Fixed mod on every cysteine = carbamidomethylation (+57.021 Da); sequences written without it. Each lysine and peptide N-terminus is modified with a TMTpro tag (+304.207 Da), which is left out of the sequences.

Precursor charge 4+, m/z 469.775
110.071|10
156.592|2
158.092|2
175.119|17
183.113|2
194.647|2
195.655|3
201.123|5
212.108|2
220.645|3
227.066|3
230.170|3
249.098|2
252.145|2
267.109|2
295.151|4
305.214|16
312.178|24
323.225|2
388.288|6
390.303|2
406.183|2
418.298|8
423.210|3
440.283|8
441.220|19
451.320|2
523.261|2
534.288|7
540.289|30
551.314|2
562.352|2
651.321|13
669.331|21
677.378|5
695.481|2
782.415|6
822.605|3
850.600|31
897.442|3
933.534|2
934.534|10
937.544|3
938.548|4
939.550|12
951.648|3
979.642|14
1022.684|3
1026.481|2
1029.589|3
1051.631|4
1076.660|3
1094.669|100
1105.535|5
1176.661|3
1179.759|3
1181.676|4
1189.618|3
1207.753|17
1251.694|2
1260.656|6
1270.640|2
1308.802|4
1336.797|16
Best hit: LKEDLEVEHR
Conf.: 99%
Chemical formula: C70[13C]14H140N18[15N]4O25; Explained intensity: 78%; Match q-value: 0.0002; Precursor neutral mass: 1875.071 Da
Peak assignments:
ion	m/z
imm H	110.071
y2 2+	156.592
y1-NH3	158.092
y1	175.119
y3-H2O 2+	212.108
int. EH-H2O	249.098
int. EH	267.109
y2-NH3	295.151
tag ion	305.214
y2	312.178
a1	390.303
b1	418.298
y3-H2O	423.210
y3	441.220
y4-NH3	523.261
y4	540.289
int. KE	562.352
y5-H2O	651.321
y5	669.331
int. KED	677.378
y6	782.415
a2	822.605
b2	850.600
y7	897.442
prec 2+	938.548
a3	951.648
b3	979.642
y8	1026.481
b4-H2O	1076.660
b4	1094.669
a5	1179.759
b5	1207.753
a6	1308.802
b6	1336.797

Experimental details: Sample from Rattus norvegicus. Sample conditions: material: hippocampus; time: young adult (8 weeks old at start); tmt mix: ethanol gavage and water gavage rats; fraction: 23. The proteins were cleaved with trypsin. Source instrument: Q Exactive HF.